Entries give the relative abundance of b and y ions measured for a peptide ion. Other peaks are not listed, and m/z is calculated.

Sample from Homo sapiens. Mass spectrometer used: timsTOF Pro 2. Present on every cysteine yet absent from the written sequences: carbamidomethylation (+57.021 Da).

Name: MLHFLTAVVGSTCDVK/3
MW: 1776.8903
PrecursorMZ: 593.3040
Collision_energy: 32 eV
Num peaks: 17
246.181 87 y2
265.133 40 b4++
361.208 100 y3
382.191 81 b3
521.239 70 y4
529.259 57 b4
622.286 77 y5
642.343 31 b5
709.319 37 y6
743.391 35 b6
766.340 80 y7
767.390 33 y14++
814.428 26 b7
865.408 59 y8
913.496 54 b8
1035.514 13 y10
1156.618 52 b11

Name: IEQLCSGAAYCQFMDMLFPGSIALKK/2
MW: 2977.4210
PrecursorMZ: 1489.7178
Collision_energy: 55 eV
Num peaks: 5
484.277 19 b4
572.413 40 y5
813.519 55 y8
930.435 19 b9
1204.712 100 y11

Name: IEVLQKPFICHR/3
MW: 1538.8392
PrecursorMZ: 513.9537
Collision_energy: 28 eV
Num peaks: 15
243.134 66 b2
342.202 46 b3
415.211 100 y6++
455.286 18 b4
472.209 37 y3
479.258 8 y7++
543.287 25 y8++
585.293 53 y4
599.829 45 y9++
649.364 60 y10++
713.885 47 y11++
732.361 18 y5
829.414 31 y6
957.509 29 y7
1085.567 21 y8

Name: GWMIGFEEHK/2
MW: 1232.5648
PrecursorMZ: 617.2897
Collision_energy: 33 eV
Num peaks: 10
244.108 34 b2
284.172 12 y2
375.149 23 b3
413.214 36 y3
488.233 12 b4
542.257 18 y4
689.325 16 y5
746.347 100 y6
859.431 38 y7
990.471 36 y8

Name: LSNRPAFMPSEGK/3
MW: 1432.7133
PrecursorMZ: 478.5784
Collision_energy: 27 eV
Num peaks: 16
259.134 31 y5++
315.166 75 b3
333.177 32 y3
393.716 36 b7++
420.209 18 y4
459.237 29 b8++
471.267 16 b4
507.763 25 b9++
517.262 100 y5
617.306 25 y11++
639.357 77 b6
648.302 44 y6
660.822 37 y12++
786.426 30 b7
917.466 27 b8
963.460 7 y9

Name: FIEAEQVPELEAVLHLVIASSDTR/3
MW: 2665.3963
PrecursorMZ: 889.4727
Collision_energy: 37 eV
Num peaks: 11
390.202 29 b3
549.799 80 y10++
565.258 44 y5
925.505 100 y17++
961.531 44 y9
975.039 23 y18++
1039.068 14 y19++
1103.589 53 y20++
1139.108 23 y21++
1203.629 44 y22++
1510.822 11 y14

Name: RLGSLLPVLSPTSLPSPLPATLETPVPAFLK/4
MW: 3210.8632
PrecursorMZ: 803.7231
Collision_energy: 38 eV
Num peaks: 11
260.197 74 y2
478.302 100 y4
518.829 14 b10++
575.355 32 y5
640.414 47 b6
771.476 15 y7
836.535 45 b8
872.524 70 y8
1036.651 59 b10
1215.698 15 y11
1286.735 44 y12

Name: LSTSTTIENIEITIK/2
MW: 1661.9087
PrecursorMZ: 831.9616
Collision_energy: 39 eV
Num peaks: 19
260.197 88 y2
302.171 35 b3
361.245 79 y3
389.203 27 b4
474.329 51 y4
490.251 66 b5
591.298 54 b6
603.371 100 y5
716.455 38 y6
830.498 26 y7
959.541 15 y8
1060.552 54 b10
1072.625 92 y9
1173.672 100 y10
1274.720 55 y11
1302.679 29 b12
1361.752 25 y12
1462.800 12 y13
1549.832 51 y14

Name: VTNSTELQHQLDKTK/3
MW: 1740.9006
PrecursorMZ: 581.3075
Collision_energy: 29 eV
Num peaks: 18
248.160 29 y2
366.716 10 y6++
376.255 73 y3
491.282 74 y4
499.275 9 y8++
555.817 38 y9++
604.366 17 y5
620.338 100 y10++
670.862 65 y11++
714.378 56 y12++
732.425 54 y6
771.400 88 y13++
821.923 19 y14++
869.484 55 y7
997.543 46 y8
1110.627 9 y9
1239.669 31 y10
1340.717 9 y11

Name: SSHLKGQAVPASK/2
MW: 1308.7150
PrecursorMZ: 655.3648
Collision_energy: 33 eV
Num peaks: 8
305.182 100 y3
402.235 58 y4
425.214 31 b4
757.420 45 y8
809.426 27 b8
885.515 61 y9
908.495 55 b9
1163.617 98 b12